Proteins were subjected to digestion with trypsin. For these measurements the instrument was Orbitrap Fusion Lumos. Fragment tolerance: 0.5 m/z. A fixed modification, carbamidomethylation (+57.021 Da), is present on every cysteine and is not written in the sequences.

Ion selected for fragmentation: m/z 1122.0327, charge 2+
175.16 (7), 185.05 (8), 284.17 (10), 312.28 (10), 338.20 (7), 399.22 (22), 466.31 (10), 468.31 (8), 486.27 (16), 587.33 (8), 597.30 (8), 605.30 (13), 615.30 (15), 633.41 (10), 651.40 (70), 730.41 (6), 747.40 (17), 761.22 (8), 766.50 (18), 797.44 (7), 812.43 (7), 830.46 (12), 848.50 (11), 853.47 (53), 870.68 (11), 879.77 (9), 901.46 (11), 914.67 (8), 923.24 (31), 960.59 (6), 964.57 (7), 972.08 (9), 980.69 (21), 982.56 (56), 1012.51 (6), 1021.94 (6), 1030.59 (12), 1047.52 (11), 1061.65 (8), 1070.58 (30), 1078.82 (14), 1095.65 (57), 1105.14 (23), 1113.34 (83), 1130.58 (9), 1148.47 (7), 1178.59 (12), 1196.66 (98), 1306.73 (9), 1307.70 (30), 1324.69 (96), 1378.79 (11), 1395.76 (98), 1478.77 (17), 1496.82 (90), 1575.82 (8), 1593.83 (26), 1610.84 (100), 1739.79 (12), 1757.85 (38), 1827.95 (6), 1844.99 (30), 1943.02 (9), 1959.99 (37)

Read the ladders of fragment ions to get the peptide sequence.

The uncharged mass of the precursor at m/z 1122.0327 (2+) is 2242.051 Da.

From the C-terminus, the y series, with water plus one proton (19.018) as its origin:
y1 175.16: +156.14 = R
y2 338.20: +163.04 = Y
y3 466.31: +128.11 = K/Q
y5 651.40: +185.09 = a gap that fits A + N, or G + K/Q (order open)
y6 766.50: +115.10 = D
y7 853.47: +86.97 = S
y8 982.56: +129.09 = E
y9 1095.65: +113.09 = L/I
y10 1196.66: +101.01 = T
y11 1324.69: +128.03 = K/Q
y12 1395.76: +71.07 = A
y13 1496.82: +101.06 = T
y14 1610.84: +114.02 = N
y15 1757.85: +147.01 = F
y16 1844.99: +87.14 = S
y17 1959.99: +115.00 = D
Delta mass, final y ion to intact peptide (MH+): 283.07 = a gap that fits P + W (order open)

Take a proton (1.007) as the start and read the b series from the N-terminus:
b2 185.05: +184.04 = a gap that fits A + L/I, or P + S (order open)
b3 284.17: +99.12 = V
b4 399.22: +115.05 = D
b5 486.27: +87.05 = S
b7 747.40: +261.13 = a gap that fits C(+57.02) + T, or F + N, or M(+15.99) + N (order open)
b8 848.50: +101.10 = T
b10 1047.52: +199.02 = a gap that fits A + K/Q (order open)
b11 1148.47: +100.95 = T

Together the steps give [gap 184.04]VDSFNTA(K/Q)TLESD[gap 185.09](K/Q)YR, with each open stretch written as its mass. Each L may be isoleucine.

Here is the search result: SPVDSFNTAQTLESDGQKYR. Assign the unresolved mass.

The gap of 184.04 is SP, calculated 184.085.
The gap of 185.09 is GQ, calculated 185.080.
Total: 2242.050 Da calculated, 2242.051 Da from the precursor.

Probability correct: 99%
Peaks accounted for:
mz,ion
1610.84,y14
1395.76,y12
1196.66,y10
1324.69,y11
1496.82,y13
1113.34,p-18(2+)
651.40,y5
1095.65,y9
982.56,y8
853.47,y7
1757.85,y15
1959.99,y17
923.24,y16(2+)
1307.70,y11-17
1844.99,y16
1593.83,y14-17
399.22,b4
980.69,y17(2+)
766.50,y6
747.40,b7
1478.77,y13-18
486.27,b5
615.30,b6-18
1078.82,y19(2+)
605.30,a6
1178.59,y10-18
830.46,b8-18
1047.52,b10
1378.79,y12-17
901.46,b9-18
848.50,b8
870.68,y15-18(2+)
466.31,y3
633.41,b6 or y5-18
284.17,b3
1130.58,b11-18
1943.02,y17-17
1306.73,y11-18
879.77,y15(2+)
468.31,b5-18
185.05,b2
1575.82,b15-17
175.16,y1
1148.47,b11
964.57,y8-18
338.20,y2
730.41,b7-17
1827.95,y16-17